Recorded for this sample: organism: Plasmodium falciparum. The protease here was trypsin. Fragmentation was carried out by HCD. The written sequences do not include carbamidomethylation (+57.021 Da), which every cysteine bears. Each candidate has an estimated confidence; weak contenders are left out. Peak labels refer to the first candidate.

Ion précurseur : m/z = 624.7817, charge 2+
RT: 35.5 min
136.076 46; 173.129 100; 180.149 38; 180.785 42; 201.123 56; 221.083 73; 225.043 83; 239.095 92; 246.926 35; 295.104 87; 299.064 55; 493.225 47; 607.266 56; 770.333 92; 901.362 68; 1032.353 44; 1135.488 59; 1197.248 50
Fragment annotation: 173.13 (a2) | 770.33 (y5) | 901.36 (y6) | 1135.49 (y8) | 607.27 (y4) | 201.12 (b2) | 493.23 (y3) | 136.08 (immonium Y)
Interpretation: LSFMYNCWK
Posterior probability: 99%
PTMs: only the fixed ones | Calculated monoisotopic mass: 1247.5467 Da | Error: +1.7 ppm | Order taken from the database: C7-K9